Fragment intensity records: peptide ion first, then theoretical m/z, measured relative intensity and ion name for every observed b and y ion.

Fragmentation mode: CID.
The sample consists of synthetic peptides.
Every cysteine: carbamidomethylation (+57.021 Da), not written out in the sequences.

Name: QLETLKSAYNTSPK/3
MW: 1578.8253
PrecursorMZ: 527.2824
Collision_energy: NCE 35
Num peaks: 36
147.113 1 y1
166.102 1 y3++
216.626 2 y4++
242.150 9 b2
244.166 15 y2
273.648 3 y5++
331.198 10 y3
355.179 20 y6++
357.213 4 b6++
371.193 3 b3
390.698 3 y7++
400.729 2 b7++
432.245 17 y4
434.214 25 y8++
436.248 8 b8++
472.240 3 b4
498.261 85 y9++
517.779 22 b9++
546.288 51 y5
554.803 27 y10++
585.324 5 b5
605.327 43 y11++
625.325 4 b11++
668.841 6 b12++
669.849 100 y12++
709.352 62 y6
713.419 7 b6
717.367 10 b13++
726.391 8 y13++
780.389 18 y7
800.451 1 b7
867.421 39 y8
871.488 1 b8
995.516 1 y9
1108.600 1 y10
1209.647 1 y11

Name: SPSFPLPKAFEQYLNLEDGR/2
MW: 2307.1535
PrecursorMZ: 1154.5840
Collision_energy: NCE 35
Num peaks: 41
347.167 3 y3
419.193 2 b4
476.210 5 y4
516.245 3 b5
536.795 1 b10++
589.294 6 y5
601.316 6 b11++
629.329 11 b6
665.346 1 b12++
692.331 1 y11++
703.337 13 y6
726.382 1 b7
791.897 3 y13++
803.419 1 b14++
816.421 13 y7
840.423 43 y14++
854.477 6 b8
860.441 1 b15++
896.965 7 y15++
925.514 6 b9
945.491 79 y16++
979.484 18 y8
981.504 4 b17++
1039.017 2 b18++
1072.583 8 b10
1107.543 23 y9
1111.068 13 y19++
1201.625 10 b11
1236.585 21 y10
1329.684 5 b12
1383.654 42 y11
1454.691 49 y12
1492.747 4 b13
1582.786 6 y13
1605.831 7 b14
1679.839 100 y14
1719.874 4 b15
1792.923 7 y15
1832.958 3 b16
1889.976 35 y16
1962.001 5 b17

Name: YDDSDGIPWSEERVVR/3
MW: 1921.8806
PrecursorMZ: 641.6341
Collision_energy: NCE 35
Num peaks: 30
265.182 1 y4++
274.187 1 y2
279.098 10 b2
329.703 1 y5++
373.256 1 y3
394.124 6 b3
394.225 6 y6++
437.741 3 y7++
481.157 4 b4
529.357 3 y4
530.780 2 y8++
579.307 100 y9++
596.183 8 b5
635.849 6 y10++
653.205 1 b6
658.399 1 y5
664.359 32 y11++
721.873 26 y12++
765.389 25 y13++
766.289 19 b7
775.823 1 b13++
822.902 89 y14++
825.358 1 b14++
863.342 1 b8
874.474 1 y7
880.416 20 y15++
1049.421 1 b9
1136.453 1 b10
1157.606 1 y9
1265.496 1 b11

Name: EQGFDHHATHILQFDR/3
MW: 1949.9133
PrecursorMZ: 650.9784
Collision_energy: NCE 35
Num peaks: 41
175.119 1 y1
219.111 1 y3++
258.108 6 b2
283.140 1 y4++
290.146 2 y2
315.130 1 b3
357.646 1 b6++
396.224 3 y6++
426.175 1 b7++
437.214 12 y3
462.198 2 b4
464.754 27 y7++
512.218 3 b9++
515.277 13 y8++
550.796 29 y9++
565.273 67 y4
577.225 11 b5
580.747 14 b10++
619.325 56 y10++
637.289 19 b11++
678.357 77 y5
687.855 72 y11++
693.831 6 b12++
714.284 2 b6
745.368 32 y12++
757.860 5 b13++
791.441 35 y6
818.903 8 y13++
831.395 5 b14++
847.413 100 y14++
851.343 8 b7
888.908 14 b15++
911.443 3 y15++
922.380 2 b8
928.500 7 y7
1023.428 2 b9
1029.548 4 y8
1100.585 3 y9
1160.487 1 b10
1237.644 1 y10
1386.655 1 b12

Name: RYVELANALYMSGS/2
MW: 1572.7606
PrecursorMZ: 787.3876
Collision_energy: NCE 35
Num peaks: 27
250.103 2 y3
320.172 1 b2
381.144 13 y4
419.240 6 b3
459.246 7 b8++
544.207 32 y5
548.283 9 b4
597.319 39 b10++
657.291 22 y6
661.367 18 b5
662.840 25 b11++
706.356 53 b12++
728.328 15 y7
732.404 22 b6
734.866 100 b13++
842.371 9 y8
846.447 11 b7
913.408 9 y9
917.484 19 b8
1026.492 5 y10
1030.568 62 b9
1155.535 3 y11
1193.631 33 b10
1254.604 2 y12
1324.672 14 b11
1411.704 2 b12
1417.667 1 y13

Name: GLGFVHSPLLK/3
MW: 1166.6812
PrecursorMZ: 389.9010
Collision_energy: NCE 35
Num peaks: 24
147.113 1 y1
171.113 7 b2
187.144 1 y3++
228.134 1 b3
260.197 1 y2
279.186 1 y5++
306.169 1 b6++
347.716 1 y6++
349.685 1 b7++
373.281 1 y3
375.203 1 b4
397.250 1 y7++
398.211 1 b8++
454.753 1 b9++
470.784 1 y8++
474.271 1 b5
499.295 100 y9++
511.295 1 b10++
555.837 1 y10++
557.366 1 y5
611.330 1 b6
694.425 1 y6
793.493 1 y7
908.499 1 b9

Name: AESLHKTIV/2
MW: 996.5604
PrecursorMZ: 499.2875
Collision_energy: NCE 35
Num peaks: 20
201.087 13 b2
231.170 5 y2
288.119 6 b3
299.190 5 y5++
332.218 3 y3
333.682 1 b6++
384.206 7 b7++
399.248 47 y7++
401.203 2 b4
440.748 100 b8++
460.313 15 y4
463.769 5 y8++
538.262 9 b5
597.372 21 y5
666.357 13 b6
710.456 4 y6
767.405 11 b7
797.488 12 y7
880.489 4 b8
926.531 1 y8

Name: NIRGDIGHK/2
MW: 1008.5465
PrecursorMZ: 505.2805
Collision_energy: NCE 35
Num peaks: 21
147.113 1 y1
221.132 1 b4++
228.134 1 b2
284.172 3 y2
285.156 1 y5++
335.188 1 b6++
341.193 3 y3
384.235 3 b3
391.717 2 y7++
432.228 36 b8++
441.257 45 b4
448.259 2 y8++
454.277 74 y4
556.284 100 b5
569.304 1 y5
626.326 2 y6
669.368 9 b6
726.389 21 b7
782.427 2 y7
863.448 32 b8
895.511 1 y8

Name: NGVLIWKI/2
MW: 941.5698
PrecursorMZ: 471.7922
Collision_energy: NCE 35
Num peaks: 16
172.072 7 b2
260.197 13 y2
271.140 71 b3
336.726 1 y5++
384.224 34 b4
386.260 11 y6++
406.245 67 b7++
414.771 45 y7++
446.276 27 y3
497.308 22 b5
559.360 32 y4
672.444 100 y5
683.388 32 b6
771.513 7 y6
811.482 48 b7
828.534 3 y7

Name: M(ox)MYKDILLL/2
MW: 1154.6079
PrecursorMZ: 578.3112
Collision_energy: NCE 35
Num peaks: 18
245.186 11 y2
279.083 2 b2
343.138 1 b5++
358.270 1 y3
399.680 1 b6++
442.146 6 b3
456.222 26 b7++
471.354 1 y4
512.764 100 b8++
570.241 1 b4
586.381 1 y5
685.268 1 b5
714.476 2 y6
798.352 6 b6
877.539 3 y7
911.437 49 b7
1008.580 1 y8
1024.521 10 b8

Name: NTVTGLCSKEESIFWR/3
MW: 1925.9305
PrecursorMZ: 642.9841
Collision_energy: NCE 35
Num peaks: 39
181.103 1 y2++
216.098 5 b2
311.179 1 y4++
315.166 5 b3
361.198 4 y2
416.214 3 b4
419.216 1 y6++
473.235 1 b5
481.242 1 b9++
483.738 2 y7++
508.267 17 y3
545.763 4 b10++
547.785 2 y8++
586.320 2 b6
591.301 1 y9++
610.285 15 b11++
621.351 8 y4
653.801 3 b12++
671.316 5 y10++
708.383 11 y5
710.343 6 b13++
727.858 5 y11++
746.350 2 b7
756.369 22 y12++
783.877 4 b14++
806.893 100 y13++
833.382 1 b8
837.425 4 y6
856.427 76 y14++
906.951 2 y15++
961.477 1 b9
966.468 3 y7
1090.520 1 b10
1181.595 1 y9
1219.562 1 b11
1306.594 1 b12
1341.626 1 y10
1419.678 1 b13
1511.731 1 y12

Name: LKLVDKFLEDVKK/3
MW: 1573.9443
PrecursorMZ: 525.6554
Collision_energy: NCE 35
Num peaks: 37
147.113 1 y1
178.139 1 b3++
242.186 13 b2
245.155 1 y4++
275.208 2 y2
285.186 1 b5++
349.234 1 b6++
355.270 4 b3
366.219 2 y6++
374.276 8 y3
422.768 3 b7++
439.753 7 y7++
454.339 7 b4
479.310 7 b8++
489.303 7 y4
503.800 15 y8++
543.832 2 b9++
561.314 10 y9++
569.366 5 b5
601.345 18 b10++
610.848 16 y10++
618.346 10 y5
650.879 8 b11++
667.390 100 y11++
697.461 4 b6
714.927 11 b12++
731.430 19 y6
731.437 19 y12++
844.529 1 b7
878.498 4 y7
957.613 1 b8
1006.593 1 y8
1086.656 1 b9
1121.620 1 y9
1201.683 1 b10
1220.688 1 y10
1300.751 2 b11

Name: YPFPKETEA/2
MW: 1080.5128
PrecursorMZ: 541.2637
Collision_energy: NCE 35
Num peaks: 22
219.098 1 y2
261.123 29 b2
289.145 1 y5++
317.173 1 b5++
320.145 2 y3
337.671 4 y6++
381.695 3 b6++
408.192 40 b3
411.206 59 y7++
432.219 4 b7++
449.188 3 y4
459.732 89 y8++
496.740 48 b8++
505.245 4 b4
577.283 7 y5
633.340 2 b5
674.336 100 y6
762.382 5 b6
821.404 65 y7
863.430 9 b7
918.457 10 y8
992.472 8 b8